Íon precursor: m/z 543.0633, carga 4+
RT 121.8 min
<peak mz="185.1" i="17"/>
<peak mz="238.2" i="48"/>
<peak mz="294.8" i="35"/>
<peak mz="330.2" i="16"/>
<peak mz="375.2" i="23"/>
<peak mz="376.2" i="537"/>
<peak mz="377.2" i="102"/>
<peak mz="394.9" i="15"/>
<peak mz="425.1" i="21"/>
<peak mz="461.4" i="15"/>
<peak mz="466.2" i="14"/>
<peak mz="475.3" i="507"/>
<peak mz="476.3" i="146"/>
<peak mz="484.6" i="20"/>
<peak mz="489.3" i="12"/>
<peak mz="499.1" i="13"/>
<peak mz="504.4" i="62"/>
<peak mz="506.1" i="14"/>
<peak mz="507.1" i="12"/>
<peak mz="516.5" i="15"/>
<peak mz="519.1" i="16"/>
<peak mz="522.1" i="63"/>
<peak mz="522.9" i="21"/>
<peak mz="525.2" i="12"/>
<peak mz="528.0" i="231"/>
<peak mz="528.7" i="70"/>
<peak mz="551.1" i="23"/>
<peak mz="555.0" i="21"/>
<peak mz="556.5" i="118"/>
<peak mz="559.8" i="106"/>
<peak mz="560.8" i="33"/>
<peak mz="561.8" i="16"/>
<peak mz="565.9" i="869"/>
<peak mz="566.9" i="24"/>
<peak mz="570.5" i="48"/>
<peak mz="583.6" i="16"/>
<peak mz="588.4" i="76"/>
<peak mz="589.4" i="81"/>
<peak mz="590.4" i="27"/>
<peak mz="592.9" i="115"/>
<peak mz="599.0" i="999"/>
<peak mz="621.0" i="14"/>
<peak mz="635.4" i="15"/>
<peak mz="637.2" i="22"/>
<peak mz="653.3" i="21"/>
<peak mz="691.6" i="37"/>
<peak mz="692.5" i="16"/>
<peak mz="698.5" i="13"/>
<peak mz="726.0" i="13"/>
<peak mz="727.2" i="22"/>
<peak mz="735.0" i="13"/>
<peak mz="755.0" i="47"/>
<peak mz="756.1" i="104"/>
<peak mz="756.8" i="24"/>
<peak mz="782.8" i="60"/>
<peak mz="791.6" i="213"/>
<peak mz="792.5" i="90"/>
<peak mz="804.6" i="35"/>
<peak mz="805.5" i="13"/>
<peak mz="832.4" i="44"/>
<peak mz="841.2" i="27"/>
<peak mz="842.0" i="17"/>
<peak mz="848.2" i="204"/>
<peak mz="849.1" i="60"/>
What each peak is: 376.2: y1 | 475.3: y2 | 238.2: y2++ | 588.4: y3 | 294.8: y3++ | 653.3: b5 | 691.6: b9++ | 756.1: b10++ | 791.6: b11++ | 528.0: b11+++ | 848.2: b12++ | 565.9: b12+++ | 599.0: b13+++ | 425.1: a3 | 377.2: y1 isotope | 476.3: y2 isotope
Possible identities:
1) WHESIK(tmt)EELEALVK(tmt), confident, 99%
Modified residues: a TMT 6/10/11-plex tag on K6 and a TMT 6/10/11-plex tag on K14
Molecular formula: C94[13C]8H163N21[15N]2O28
Monoisotopic mass: 2168.2247 Da
Share of listed intensity explained: 72%
Bond coverage: 6 of 13
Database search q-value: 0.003
Source protein: Dihydropyrimidinase-related protein 4 (DPYSL4, O14531)
Taxon: Homo sapiens

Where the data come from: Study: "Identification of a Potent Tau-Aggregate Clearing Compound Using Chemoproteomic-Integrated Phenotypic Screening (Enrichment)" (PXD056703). The sample comes from Homo sapiens. Proteins were proteolysed with trypsin. The fragmentation method was CID, and the measurements were made on Orbitrap Fusion Lumos. The fragment scans are low resolution (about ±0.5 m/z).